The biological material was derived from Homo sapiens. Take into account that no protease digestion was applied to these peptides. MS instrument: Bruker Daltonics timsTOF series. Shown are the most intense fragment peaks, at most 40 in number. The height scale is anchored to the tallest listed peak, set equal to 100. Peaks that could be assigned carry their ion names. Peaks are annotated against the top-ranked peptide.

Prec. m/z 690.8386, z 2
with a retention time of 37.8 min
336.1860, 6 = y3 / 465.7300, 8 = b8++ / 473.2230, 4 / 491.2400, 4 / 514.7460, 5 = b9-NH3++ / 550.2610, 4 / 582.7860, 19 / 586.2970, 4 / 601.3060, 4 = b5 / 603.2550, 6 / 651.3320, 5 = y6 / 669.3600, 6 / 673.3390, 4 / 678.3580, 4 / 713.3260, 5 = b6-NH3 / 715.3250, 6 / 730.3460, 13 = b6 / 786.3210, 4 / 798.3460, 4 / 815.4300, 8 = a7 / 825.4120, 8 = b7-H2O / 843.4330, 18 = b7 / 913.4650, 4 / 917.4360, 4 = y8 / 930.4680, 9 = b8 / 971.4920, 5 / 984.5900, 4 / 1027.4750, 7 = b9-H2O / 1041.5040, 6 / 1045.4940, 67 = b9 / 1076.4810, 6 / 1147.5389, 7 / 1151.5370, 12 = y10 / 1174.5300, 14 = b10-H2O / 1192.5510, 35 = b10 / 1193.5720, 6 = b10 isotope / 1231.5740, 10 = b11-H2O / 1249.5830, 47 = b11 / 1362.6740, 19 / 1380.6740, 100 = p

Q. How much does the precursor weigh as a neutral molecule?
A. Neutral mass: 1379.663 Da; formula: (m/z − 1.00728) × 2.

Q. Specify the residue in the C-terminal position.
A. Leucine or isoleucine, i.e. L/I.

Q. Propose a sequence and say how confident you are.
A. KTFSHELSDFGL (confident)